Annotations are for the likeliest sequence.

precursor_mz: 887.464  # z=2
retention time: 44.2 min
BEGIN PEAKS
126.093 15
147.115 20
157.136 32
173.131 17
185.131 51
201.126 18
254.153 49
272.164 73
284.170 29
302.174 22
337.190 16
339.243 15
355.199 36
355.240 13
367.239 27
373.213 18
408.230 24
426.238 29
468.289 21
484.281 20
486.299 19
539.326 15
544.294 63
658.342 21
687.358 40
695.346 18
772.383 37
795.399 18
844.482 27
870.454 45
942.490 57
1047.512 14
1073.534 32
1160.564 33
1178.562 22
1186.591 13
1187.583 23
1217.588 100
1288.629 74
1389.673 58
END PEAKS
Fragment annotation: {"y(1)+": 147.12, "a(2)+": 157.14, "internal-LS-CO": 173.13, "b(2)+": 185.13, "internal-LS": 201.13, "b(3)-H2O+": 254.15, "b(3)+": 272.16, "internal-SLT": 302.17, "b(4)-H2O+": 367.24, "internal-SLTA": 373.21, "b(5)-H2O+": 468.29, "b(5)+": 486.30, "b(6)-H2O+": 539.33, "y(4)+": 544.29, "y(5)+": 658.34, "y(13)++": 695.35, "y(6)+": 772.38, "y(15)++": 795.40, "y(8)+": 942.49, "y(9)+": 1073.53, "y(10)+": 1160.56, "y(11)+": 1217.59, "y(12)+": 1288.63, "y(13)+": 1389.67}
Plausible peptides:
  ALSLTAGSMAVNNPYHK: 0.99
Modifications: none
Elemental formula: C77H124N22O24S
Source protein: Beta-ketoacyl-[acyl-carrier-protein] synthase III (fabH, A0AAW9JUG5)
Residues: 186-202
Species: Carnobacterium maltaromaticum
Precursor neutral mass: 1772.913 Da

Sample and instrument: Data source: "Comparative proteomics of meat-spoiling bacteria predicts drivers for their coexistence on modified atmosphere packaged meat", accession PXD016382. Experimental condition: material: bacterial cells; medium: meat simulation medium; time: exponential growth phase. The digest was prepared with trypsin. Instrument = Q Exactive HF-X; fragmentation = HCD.